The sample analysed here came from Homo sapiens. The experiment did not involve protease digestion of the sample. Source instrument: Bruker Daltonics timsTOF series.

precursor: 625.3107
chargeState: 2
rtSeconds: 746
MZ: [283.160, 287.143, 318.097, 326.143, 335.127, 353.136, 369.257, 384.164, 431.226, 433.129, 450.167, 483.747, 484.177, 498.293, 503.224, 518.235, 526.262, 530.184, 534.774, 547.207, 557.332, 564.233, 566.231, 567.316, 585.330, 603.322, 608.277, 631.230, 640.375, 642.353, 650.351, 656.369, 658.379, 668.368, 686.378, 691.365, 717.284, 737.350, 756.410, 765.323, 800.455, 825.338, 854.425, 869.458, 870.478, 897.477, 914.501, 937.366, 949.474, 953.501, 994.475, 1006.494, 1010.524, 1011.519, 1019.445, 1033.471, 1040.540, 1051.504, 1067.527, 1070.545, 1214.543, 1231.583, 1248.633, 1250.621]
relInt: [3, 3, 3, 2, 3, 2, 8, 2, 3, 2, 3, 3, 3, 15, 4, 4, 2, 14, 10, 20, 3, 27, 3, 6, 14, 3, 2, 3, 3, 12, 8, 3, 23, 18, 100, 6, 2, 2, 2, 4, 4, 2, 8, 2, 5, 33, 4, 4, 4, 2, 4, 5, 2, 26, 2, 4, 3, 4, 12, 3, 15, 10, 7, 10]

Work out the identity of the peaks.
  326.14 internal PNN
  335.13 y3-H2O
  353.14 y3
  369.26 b3
  450.17 y4-NH3
  498.29 b4
  526.26 b10-NH3++
  534.77 b10++
  547.21 y5-NH3
  557.33 a5
  564.23 y5
  567.32 b5-H2O
  585.33 b5
  658.38 a6
  668.37 b6-H2O
  686.38 b6
  897.48 b8
  994.48 y9
  1011.52 b9
  1051.50 b10-NH3

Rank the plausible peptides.
#1 RVLESTPNNGY, very strong

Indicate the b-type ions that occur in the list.
b3, b4, b5, b6, b8, b9 and b10.

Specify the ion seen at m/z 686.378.
Assignment for m/z 686.378: b6, i.e. the first 6 residues (RVLEST), charge 1+.

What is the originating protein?
Interferon-induced protein with tetratricopeptide repeats 3 (IFIT3, O14879), residues 266 to 276.